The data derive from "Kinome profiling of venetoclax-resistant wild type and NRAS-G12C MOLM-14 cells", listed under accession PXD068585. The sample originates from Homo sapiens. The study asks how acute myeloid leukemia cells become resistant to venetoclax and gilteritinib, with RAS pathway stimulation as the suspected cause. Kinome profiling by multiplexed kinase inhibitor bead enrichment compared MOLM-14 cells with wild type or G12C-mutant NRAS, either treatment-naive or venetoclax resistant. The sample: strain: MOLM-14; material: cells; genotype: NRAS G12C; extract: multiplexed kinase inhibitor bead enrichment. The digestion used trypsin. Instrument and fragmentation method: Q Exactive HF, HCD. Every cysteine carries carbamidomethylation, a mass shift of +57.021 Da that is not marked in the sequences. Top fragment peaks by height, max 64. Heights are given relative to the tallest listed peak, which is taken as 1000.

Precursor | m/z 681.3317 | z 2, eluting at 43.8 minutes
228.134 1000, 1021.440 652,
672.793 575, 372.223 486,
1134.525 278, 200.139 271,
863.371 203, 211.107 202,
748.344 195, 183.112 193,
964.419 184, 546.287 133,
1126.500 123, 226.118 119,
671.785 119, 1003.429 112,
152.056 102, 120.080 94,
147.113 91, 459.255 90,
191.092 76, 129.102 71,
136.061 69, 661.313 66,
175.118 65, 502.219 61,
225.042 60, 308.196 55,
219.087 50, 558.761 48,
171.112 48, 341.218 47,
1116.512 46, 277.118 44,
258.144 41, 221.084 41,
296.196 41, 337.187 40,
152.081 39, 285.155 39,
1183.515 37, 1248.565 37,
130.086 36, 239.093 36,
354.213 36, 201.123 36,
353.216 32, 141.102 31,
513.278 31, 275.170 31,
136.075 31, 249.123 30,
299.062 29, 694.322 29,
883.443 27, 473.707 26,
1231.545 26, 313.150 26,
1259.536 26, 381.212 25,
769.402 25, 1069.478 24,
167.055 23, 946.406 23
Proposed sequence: LNLGTDSDSSPQK
Probability: 0.99
Other possibilities: -
Mods: none; Precursor mass error: +1.3 ppm; Bond coverage: 12 of 12; From protein: Serine/threonine-protein kinase N1 (PKN1, Q16512); Measured neutral mass: 1360.649 Da; Stretches of unproven order: none
Labelled peaks:
228.134 1000 (b2), 1021.440 652 (y10),
672.793 575 (?), 372.223 486 (y3),
1134.525 278 (y11), 200.139 271 (a2),
863.371 203 (y8), 211.107 202 (b2-NH3),
748.344 195 (y7), 183.112 193 (?),
964.419 184 (y9), 546.287 133 (y5),
1126.500 123 (?), 226.118 119 (internal-PQ),
671.785 119 (?), 1003.429 112 (y10-H2O),
152.056 102 (?), 120.080 94 (?),
147.113 91 (y1), 459.255 90 (y4),
191.092 76 (?), 129.102 71 (y1-H2O),
136.061 69 (?), 661.313 66 (y6),
175.118 65 (?), 502.219 61 (y10-H2O++),
225.042 60 (?), 308.196 55 (?),
219.087 50 (?), 558.761 48 (y11-H2O++),
171.112 48 (internal-LG), 341.218 47 (b3),
1116.512 46 (y11-H2O), 277.118 44 (?),
258.144 41 (y2-NH3), 221.084 41 (?),
296.196 41 (?), 337.187 40 (?),
152.081 39 (?), 285.155 39 (internal-NLG),
1183.515 37 (?), 1248.565 37 (y12),
130.086 36 (y1-NH3), 239.093 36 (?),
354.213 36 (y3-H2O), 201.123 36 (?),
353.216 32 (?), 141.102 31 (?),
513.278 31 (?), 275.170 31 (y2),
136.075 31 (?), 249.123 30 (?),
299.062 29 (?), 694.322 29 (?),
883.443 27 (?), 473.707 26 (y9-H2O++),
1231.545 26 (y12-NH3), 313.150 26 (internal-SPQ),
1259.536 26 (?), 381.212 25 (b4-NH3),
769.402 25 (?), 1069.478 24 (b11-H2O),
167.055 23 (?), 946.406 23 (y9-H2O)